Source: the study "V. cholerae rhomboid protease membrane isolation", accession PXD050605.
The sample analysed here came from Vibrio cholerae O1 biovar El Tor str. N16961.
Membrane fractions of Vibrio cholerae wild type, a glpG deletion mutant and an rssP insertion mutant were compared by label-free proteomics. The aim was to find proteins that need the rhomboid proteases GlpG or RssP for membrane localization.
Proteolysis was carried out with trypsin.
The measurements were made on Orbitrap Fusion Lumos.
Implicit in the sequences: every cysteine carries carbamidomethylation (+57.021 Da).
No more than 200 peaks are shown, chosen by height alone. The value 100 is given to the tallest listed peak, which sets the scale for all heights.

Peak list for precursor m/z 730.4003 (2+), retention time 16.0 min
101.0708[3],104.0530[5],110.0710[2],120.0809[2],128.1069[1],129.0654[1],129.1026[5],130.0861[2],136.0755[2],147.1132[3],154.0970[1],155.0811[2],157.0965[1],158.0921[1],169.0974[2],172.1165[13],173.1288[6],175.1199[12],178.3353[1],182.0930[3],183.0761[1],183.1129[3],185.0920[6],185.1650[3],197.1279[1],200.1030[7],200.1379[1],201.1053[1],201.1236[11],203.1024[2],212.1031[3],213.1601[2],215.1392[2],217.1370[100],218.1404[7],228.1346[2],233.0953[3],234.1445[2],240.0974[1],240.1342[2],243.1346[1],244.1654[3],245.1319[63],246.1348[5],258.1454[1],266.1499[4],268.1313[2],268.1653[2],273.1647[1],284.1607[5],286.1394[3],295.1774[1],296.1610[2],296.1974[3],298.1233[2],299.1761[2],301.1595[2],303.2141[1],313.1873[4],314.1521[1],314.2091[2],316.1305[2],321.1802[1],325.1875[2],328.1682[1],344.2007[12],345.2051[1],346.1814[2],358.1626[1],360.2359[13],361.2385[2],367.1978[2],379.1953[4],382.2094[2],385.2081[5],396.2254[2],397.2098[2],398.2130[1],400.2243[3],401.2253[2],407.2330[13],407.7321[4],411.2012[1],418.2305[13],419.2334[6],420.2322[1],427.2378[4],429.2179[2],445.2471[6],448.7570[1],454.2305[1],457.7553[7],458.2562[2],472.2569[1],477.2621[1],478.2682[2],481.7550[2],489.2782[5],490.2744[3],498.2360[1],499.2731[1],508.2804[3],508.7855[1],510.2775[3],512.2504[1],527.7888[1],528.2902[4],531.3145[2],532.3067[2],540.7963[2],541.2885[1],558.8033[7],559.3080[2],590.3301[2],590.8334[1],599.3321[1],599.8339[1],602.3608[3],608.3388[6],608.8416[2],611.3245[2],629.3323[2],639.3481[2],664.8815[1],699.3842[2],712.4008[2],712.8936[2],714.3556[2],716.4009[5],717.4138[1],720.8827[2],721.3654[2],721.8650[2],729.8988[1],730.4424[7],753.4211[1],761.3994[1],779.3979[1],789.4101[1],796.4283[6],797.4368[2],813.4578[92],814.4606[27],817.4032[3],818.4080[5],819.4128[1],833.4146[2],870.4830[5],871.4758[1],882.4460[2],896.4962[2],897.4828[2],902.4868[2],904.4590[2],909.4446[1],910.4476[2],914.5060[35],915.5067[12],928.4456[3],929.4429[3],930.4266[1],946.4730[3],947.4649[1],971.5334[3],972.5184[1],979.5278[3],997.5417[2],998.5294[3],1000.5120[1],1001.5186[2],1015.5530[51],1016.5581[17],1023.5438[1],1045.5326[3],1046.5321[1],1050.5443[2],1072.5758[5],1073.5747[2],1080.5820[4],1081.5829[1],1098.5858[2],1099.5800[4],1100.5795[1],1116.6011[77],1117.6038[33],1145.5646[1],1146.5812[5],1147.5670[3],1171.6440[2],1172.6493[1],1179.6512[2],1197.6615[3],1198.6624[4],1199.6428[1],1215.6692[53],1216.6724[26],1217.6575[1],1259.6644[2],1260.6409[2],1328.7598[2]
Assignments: 175.1199 -> y1, 303.2141 -> y2, 360.2359 -> y3, 489.2782 -> y4, 602.3608 -> y5, 716.4009 -> y6, 813.4578 -> y7, 407.2330 -> y7++, 914.5060 -> y8, 457.7553 -> y8++, 1015.5530 -> y9, 508.2804 -> y9++, 1116.6011 -> y10, 558.8033 -> y10++, 1215.6692 -> y11, 608.3388 -> y11++, 1328.7598 -> y12, 664.8815 -> y12++, 245.1319 -> b2, 344.2007 -> b3, 445.2471 -> b4, 158.0921 -> y1-NH3, 699.3842 -> y6-NH3, 796.4283 -> y7-NH3, 896.4962 -> y8-H2O, 897.4828 -> y8-NH3, 997.5417 -> y9-H2O, 998.5294 -> y9-NH3, 499.2731 -> y9-H2O++, 1098.5858 -> y10-H2O, 1099.5800 -> y10-NH3, 1197.6615 -> y11-H2O, 599.3321 -> y11-H2O++, 427.2378 -> b4-H2O, 528.2902 -> b5-H2O, 629.3323 -> b6-H2O, 217.1370 -> a2, 173.1288 -> int. VT-CO, 183.1129 -> int. VT-H2O, 185.0920 -> int. TT-H2O, 185.1650 -> int. IV-CO, 200.1379 -> int. NI-CO, 201.1236 -> int. VT, 203.1024 -> int. TT, 212.1031 -> int. PN, 213.1601 -> int. IV, 215.1392 -> int. IE-CO, 228.1346 -> int. NI, 243.1346 -> int. IE, 296.1974 -> int. IVT-H2O, 314.2091 -> int. IVT, 325.1875 -> int. PNI, 454.2305 -> int. PNIE, 639.3481 -> int. PNIEGK, 104.0530 -> imm(M), 218.1404 -> a2 iso1, 246.1348 -> b2 iso1, 345.2051 -> b3 iso1, 361.2385 -> y3 iso1, 407.7321 -> y7++ iso1, 458.2562 -> y8++ iso1, 508.7855 -> y9++ iso1, 559.3080 -> y10++ iso1, 599.8339 -> y11-H2O++ iso1, 608.8416 -> y11++ iso1, 797.4368 -> y7-NH3 iso1, 814.4606 -> y7 iso1, 915.5067 -> y8 iso1, 1016.5581 -> y9 iso1, 1100.5795 -> y10-NH3 iso1, 1117.6038 -> y10 iso1, 1198.6624 -> y11-H2O iso1, 1216.6724 -> y11 iso1
Likeliest peptide: MIVTTTPNIEGKR
Confidence: 99%
Elemental formula: C62H110N18O20S; Calculated monoisotopic mass: 1458.7864 Da; Precursor mass error: -0.3 ppm; Share of listed intensity explained: 73%; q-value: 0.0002; From protein: UPF0145 protein VC_A0951 (VC_A0951, Q9KKZ9); Residues: 1-13; Organism: Vibrio cholerae; Neutral mass: 1458.786 Da
Another precursor seems to contribute: QAITVQGNDLPSSK, charge 2, m/z 729.38; its peaks: 147.1132 -> y1, 200.1030 -> b2, 234.1445 -> y2, 313.1873 -> b3, 418.2305 -> y4, 531.3145 -> y5, 817.4032 -> y8